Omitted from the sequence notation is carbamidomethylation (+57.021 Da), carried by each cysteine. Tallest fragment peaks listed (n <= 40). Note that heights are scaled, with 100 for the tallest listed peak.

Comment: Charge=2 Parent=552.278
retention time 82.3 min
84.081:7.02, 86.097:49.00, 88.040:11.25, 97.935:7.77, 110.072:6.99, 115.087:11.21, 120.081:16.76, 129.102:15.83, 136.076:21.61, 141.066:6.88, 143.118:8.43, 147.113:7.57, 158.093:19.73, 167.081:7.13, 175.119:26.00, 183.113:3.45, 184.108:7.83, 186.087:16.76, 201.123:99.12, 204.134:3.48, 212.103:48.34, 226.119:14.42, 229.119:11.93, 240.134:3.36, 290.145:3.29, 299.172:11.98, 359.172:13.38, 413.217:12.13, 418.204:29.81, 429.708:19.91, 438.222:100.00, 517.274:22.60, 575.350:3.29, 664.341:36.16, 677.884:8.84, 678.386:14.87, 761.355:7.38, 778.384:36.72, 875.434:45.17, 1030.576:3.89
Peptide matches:
#1 DLPNFVQDR - confident, 99%
Modifications: none; Elemental formula: C48H74N14O16; Bonds covered: 7 of 8; Measured neutral mass: 1102.541 Da
Fragment annotation: 438.22 -> y7^2, 201.12 -> a2, 86.10 -> L/I immonium, 212.10 -> PN internal, 875.43 -> y7, 778.38 -> y6, 664.34 -> y5, 418.20 -> y3, 175.12 -> y1, 517.27 -> y4, 429.71 -> y7-17^2, 158.09 -> y1-17, 120.08 -> F immonium, 359.17 -> PNF internal, 229.12 -> b2, 88.04 -> a1, 184.11 -> PN-28 internal, 761.36 -> y6-17, 290.15 -> y2

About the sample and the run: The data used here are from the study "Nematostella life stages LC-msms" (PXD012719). Taxon: Nematostella vectensis. Digestion: trypsin. Precursors were fragmented using HCD; instrument: Q Exactive.